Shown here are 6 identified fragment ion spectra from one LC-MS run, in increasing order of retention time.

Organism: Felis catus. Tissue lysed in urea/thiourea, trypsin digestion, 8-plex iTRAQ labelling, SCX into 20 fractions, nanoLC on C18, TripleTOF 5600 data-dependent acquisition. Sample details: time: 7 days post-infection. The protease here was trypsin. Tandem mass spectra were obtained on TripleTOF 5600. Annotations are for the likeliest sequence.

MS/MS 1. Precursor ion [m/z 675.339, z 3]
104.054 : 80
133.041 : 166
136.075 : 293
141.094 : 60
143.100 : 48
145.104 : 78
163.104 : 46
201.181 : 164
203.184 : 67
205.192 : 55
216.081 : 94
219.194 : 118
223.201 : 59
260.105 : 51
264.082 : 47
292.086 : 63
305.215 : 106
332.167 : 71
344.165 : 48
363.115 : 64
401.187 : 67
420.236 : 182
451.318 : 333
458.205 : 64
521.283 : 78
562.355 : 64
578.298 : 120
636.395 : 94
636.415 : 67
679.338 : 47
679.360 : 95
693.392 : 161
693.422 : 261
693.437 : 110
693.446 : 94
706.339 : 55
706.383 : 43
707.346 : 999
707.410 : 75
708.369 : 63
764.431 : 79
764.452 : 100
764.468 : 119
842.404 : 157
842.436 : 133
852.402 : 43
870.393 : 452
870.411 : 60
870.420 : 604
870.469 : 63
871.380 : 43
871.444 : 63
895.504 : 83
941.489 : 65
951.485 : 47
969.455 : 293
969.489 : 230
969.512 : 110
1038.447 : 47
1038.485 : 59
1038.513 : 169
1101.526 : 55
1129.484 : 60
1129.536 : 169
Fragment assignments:
451.318 y1+
636.395 y3+
693.422 y4+
764.452 y5+
895.504 y6+
420.236 b1+
521.283 b2+
578.298 b3+
707.346 b4+
870.411 b5+
969.489 b6+
562.355 y2-NH3+
1038.513 y7-NH3+
852.402 b5-H2O+
951.485 b6-H2O+
941.489 a6+
260.105 internal-MAG
363.115 internal-C[+57.0215]MA
104.054 immonium M
133.041 immonium C(cam)
136.075 immonium Y
Proposed peptides:
- [+304.2054]-DTGEYVC[+57.0215]MAGGQK[+304.2054] - 99%

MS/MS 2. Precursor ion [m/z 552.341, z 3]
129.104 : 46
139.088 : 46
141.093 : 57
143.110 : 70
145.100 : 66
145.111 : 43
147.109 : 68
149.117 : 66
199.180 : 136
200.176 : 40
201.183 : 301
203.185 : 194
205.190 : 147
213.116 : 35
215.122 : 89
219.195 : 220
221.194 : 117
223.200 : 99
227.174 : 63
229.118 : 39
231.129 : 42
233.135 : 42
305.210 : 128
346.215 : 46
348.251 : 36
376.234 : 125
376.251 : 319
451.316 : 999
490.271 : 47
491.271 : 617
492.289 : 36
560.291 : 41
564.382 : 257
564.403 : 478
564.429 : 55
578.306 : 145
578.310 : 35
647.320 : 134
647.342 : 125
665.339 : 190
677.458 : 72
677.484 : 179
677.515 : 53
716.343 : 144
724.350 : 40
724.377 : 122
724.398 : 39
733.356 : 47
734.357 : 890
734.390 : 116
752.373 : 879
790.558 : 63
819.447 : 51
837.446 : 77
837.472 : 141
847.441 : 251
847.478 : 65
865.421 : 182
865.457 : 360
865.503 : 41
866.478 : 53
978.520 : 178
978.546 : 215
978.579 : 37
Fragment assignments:
451.316 y1+
564.403 y2+
677.484 y3+
790.558 y4+
376.251 b1+
491.271 b2+
578.310 b3+
665.339 b4+
752.373 b5+
865.457 b6+
978.546 b7+
560.291 b3-H2O+
647.320 b4-H2O+
734.357 b5-H2O+
847.441 b6-H2O+
348.251 a1+
724.377 a5+
199.180 internal-IL-CO
227.174 internal-IL
Proposed peptides:
- [+304.2054]-ADSSSILIIK[+304.2054] - 99%

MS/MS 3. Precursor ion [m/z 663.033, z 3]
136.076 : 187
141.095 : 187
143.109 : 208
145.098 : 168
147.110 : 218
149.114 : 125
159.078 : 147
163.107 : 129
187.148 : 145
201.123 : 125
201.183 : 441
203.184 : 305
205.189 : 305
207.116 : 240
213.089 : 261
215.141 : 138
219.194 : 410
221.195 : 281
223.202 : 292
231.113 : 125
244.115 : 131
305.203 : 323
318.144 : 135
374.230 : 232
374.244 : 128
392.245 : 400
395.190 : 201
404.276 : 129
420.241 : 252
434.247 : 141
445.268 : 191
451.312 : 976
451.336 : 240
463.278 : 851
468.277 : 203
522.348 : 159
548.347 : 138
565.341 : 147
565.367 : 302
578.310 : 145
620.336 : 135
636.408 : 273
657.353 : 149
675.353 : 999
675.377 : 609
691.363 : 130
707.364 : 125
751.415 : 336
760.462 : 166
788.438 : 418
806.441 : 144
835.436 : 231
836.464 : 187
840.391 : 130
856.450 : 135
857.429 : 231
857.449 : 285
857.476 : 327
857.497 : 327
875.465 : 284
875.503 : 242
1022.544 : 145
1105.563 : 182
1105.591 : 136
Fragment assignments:
451.312 y1+
565.367 y2+
636.408 y3+
751.415 y4+
392.245 b1+
463.278 b2+
675.353 b4+
788.438 b5+
875.465 b6+
1022.544 b7+
445.268 b2-H2O+
857.476 b6-H2O+
1105.591 b8-H2O+
657.353 precursor-NH3+++
Proposed peptides:
- [+304.2054]-SAPDISFTIDANK[+304.2054] - 99%

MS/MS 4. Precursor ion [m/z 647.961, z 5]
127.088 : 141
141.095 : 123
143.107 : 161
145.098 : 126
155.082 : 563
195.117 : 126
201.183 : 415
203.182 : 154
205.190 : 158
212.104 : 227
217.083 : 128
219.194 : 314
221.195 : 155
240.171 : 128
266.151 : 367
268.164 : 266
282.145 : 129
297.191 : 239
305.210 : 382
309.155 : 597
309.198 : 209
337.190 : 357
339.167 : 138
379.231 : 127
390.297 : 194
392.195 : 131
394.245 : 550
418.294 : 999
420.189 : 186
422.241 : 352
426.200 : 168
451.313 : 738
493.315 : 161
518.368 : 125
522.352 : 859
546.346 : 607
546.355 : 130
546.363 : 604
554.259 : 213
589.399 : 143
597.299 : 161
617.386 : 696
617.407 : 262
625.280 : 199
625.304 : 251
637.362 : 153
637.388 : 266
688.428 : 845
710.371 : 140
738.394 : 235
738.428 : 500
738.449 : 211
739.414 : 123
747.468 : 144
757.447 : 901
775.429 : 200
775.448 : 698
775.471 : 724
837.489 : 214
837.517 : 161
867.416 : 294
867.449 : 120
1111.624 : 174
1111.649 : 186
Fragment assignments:
451.313 y1+
522.352 y2+
637.388 y3+
738.428 y4+
837.489 y5+
418.294 b1+
546.355 b2+
617.386 b3+
688.428 b4+
775.471 b5+
1111.649 b9+
757.447 b5-H2O+
390.297 a1+
518.368 a2+
589.399 a3+
747.468 a5+
212.104 internal-GPG
266.151 internal-PPA
268.164 internal-PGL
282.145 internal-SPP
309.155 internal-PGPG
339.167 internal-PPSG
422.241 internal-PGPGL
426.200 internal-PPSGS
554.259 internal-PPSGSQ
305.210 cleaved tag
Proposed peptides:
- [+304.2054]-LQAASPPAAPPSGSQALEPGPGLVTDAK[+304.2054] - 90%

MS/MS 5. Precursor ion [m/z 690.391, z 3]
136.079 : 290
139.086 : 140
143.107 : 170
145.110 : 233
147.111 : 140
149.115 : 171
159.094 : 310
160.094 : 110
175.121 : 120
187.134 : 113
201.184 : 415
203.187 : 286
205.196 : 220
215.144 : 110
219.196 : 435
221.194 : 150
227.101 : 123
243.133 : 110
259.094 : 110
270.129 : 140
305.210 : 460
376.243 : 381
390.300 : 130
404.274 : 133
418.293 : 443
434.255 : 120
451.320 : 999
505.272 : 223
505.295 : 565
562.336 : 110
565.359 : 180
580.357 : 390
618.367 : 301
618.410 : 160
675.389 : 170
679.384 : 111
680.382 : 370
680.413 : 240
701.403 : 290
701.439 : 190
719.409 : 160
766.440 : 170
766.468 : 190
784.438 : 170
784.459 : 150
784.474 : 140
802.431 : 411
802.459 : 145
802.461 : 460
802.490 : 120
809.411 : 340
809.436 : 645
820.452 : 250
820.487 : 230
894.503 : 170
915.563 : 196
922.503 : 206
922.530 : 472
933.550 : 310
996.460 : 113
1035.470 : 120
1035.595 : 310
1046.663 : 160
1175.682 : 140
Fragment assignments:
451.320 y1+
580.357 y2+
766.440 y3+
894.503 y4+
376.243 b1+
505.295 b2+
618.367 b3+
820.487 b5+
933.550 b6+
1175.682 b8+
701.403 b4-H2O+
802.461 b5-H2O+
915.563 b6-H2O+
159.094 immonium W
305.210 cleaved tag
Proposed peptides:
- [+304.2054]-AELTTLLEQWEK[+304.2054] - 99%

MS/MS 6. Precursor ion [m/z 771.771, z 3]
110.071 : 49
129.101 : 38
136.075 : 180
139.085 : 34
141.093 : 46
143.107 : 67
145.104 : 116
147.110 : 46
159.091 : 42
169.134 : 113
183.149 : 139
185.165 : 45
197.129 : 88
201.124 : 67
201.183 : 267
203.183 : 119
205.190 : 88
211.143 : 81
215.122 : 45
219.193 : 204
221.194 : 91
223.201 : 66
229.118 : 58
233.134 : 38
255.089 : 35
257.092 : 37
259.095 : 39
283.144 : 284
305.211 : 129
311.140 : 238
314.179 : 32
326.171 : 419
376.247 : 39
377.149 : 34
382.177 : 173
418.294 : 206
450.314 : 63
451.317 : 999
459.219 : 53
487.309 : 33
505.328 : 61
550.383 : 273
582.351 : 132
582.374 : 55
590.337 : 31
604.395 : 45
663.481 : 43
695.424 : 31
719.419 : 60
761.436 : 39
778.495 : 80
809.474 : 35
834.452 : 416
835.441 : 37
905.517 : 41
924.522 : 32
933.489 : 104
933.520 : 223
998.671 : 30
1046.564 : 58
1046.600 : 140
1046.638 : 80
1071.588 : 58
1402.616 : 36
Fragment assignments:
451.317 y1+
582.351 y2+
809.474 y4+
924.522 y5+
1071.588 y6+
418.294 b1+
505.328 b2+
604.395 b3+
719.419 b4+
834.452 b5+
933.520 b6+
1046.600 b7+
487.309 b2-H2O+
905.517 a6+
459.219 internal-PVFD
305.211 cleaved tag
Proposed peptides:
- [+304.2054]-ISVDDVLPVFDNLMK[+304.2054] - 99%